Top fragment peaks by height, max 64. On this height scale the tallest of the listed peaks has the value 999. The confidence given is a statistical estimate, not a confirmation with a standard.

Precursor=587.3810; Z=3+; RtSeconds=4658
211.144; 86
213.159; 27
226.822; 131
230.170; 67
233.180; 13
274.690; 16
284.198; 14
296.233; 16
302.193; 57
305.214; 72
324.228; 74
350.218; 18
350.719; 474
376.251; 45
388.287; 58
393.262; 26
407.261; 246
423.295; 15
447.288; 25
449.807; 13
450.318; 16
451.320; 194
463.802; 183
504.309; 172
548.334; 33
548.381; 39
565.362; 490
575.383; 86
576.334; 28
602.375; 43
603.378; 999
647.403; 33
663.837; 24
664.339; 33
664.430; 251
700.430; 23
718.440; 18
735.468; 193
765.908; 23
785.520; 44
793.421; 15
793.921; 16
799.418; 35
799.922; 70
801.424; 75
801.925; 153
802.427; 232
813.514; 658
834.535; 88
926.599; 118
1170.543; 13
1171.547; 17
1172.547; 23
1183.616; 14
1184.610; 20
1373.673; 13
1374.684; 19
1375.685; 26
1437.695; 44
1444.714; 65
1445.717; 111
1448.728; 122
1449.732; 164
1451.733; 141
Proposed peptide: [TMTpro]-AAGVPIIVAVNK[TMTpro] (secure, 99%)
Modifications: a TMTpro tag on the N-terminus and a TMTpro tag on K12; Formula: C69[13C]14H144N16[15N]4O20; Mass error: -0.3 ppm; Intensity explained: 56%; Bond coverage: 11 of 11; Source protein: Translation initiation factor IF-2 (infB, Q6MMS6); Residues: 569-580; Protein's organism: Bdellovibrio bacteriovorus; Precursor neutral mass: 1759.121 Da
Marked peaks: int PI at 211.144; int IV at 213.159; int IVA at 284.198; cleaved tag at 305.214; int PII at 324.228; b1 at 376.251; int VPII at 423.295; b2 at 447.288; y1 at 451.320; b3 at 504.309; y2-NH3 at 548.334; y2 at 565.362; a4 at 575.383; b4 at 603.378; y3-NH3 at 647.403; y3 at 664.430; b5 at 700.430; y4-NH3 at 718.440; y4 at 735.468; a6 at 785.520; b6 at 813.514; y5 at 834.535; b7 at 926.599

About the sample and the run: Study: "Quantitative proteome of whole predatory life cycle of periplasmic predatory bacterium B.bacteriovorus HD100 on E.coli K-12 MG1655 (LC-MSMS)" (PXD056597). This sample is of Bdellovibrio bacteriovorus HD100 origin. Experimental condition: strain: HD100 and K-12 MG1655; material: cell pellet; genotype: wild type; medium: Ca/HEPES buffer. The peptides result from digestion with trypsin. The mass spectrometer used for acquisition was Orbitrap Fusion Lumos.